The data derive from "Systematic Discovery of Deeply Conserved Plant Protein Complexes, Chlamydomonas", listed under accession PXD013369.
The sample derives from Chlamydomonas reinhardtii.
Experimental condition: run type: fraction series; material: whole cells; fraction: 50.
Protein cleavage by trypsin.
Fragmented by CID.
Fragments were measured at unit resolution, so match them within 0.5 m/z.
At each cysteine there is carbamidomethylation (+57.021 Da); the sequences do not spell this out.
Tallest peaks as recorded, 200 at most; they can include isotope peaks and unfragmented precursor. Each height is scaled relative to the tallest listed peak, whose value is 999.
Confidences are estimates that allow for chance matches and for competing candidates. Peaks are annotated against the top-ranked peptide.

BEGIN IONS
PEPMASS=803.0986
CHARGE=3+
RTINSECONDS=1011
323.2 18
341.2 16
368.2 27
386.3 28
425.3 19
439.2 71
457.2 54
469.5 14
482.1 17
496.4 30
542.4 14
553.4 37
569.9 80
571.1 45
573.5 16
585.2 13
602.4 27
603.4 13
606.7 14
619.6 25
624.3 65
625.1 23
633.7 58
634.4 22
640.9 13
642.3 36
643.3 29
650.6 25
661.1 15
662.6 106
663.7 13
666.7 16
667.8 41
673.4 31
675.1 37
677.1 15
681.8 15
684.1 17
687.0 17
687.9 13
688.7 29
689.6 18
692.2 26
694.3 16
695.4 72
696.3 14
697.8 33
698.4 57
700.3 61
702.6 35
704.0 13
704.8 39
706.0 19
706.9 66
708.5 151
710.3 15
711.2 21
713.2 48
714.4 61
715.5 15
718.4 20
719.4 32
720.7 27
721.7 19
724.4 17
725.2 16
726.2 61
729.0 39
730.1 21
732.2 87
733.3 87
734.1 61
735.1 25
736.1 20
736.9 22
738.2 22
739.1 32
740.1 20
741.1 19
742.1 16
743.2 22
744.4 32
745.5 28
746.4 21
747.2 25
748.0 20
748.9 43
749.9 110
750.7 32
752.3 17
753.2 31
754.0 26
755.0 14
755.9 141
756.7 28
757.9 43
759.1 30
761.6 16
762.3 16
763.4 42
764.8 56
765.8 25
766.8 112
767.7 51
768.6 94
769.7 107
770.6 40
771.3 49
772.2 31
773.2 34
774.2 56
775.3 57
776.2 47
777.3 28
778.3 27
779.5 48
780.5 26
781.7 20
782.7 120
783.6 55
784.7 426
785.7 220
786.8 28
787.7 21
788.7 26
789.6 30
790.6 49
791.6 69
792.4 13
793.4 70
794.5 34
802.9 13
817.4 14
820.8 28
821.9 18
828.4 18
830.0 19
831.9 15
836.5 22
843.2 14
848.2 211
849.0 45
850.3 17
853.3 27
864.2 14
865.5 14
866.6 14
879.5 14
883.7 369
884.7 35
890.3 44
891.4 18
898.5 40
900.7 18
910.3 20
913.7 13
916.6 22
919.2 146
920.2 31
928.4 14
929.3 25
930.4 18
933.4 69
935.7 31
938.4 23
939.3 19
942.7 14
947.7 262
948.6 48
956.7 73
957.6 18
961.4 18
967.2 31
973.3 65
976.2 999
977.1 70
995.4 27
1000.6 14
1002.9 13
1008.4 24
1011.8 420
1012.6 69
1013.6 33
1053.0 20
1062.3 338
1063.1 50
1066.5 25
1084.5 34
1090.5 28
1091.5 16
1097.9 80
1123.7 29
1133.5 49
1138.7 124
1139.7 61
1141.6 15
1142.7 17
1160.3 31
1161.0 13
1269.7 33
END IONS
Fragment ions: 714.4 [y7]; 1138.7 [y12]; 569.9 [y12^2]; 662.6 [y14^2]; 733.3 [y16^2]; 848.2 [y19^2]; 883.7 [y20^2]; 919.2 [y21^2]; 947.7 [y22^2]; 976.2 [y23^2]; 1011.8 [y24^2]; 1062.3 [y25^2]; 708.5 [y25^3]; 732.2 [y26^3]; 755.9 [y27^3]; 642.3 [b9]; 1084.5 [b15]; 1269.7 [b17]; 749.9 [y27-H2O^3]; 715.5 [y7 iso1]; 1139.7 [y12 iso1]
Match: AAAATAGGAATGAAAGKPQGAAATAAKPR
P(correct): 99%
Mods: none; Chemical formula: C100H171N35O34; Calculated monoisotopic mass: 2406.2728 Da; Mass error: +0.5 ppm; Intensity explained: 38%; Cleavages seen: 13 of 28; Source protein: Uncharacterized protein (CHLRE_16g682750v5, A0A2K3CUY3); Location: 234-262; Organism: Chlamydomonas reinhardtii; Neutral mass: 2406.274 Da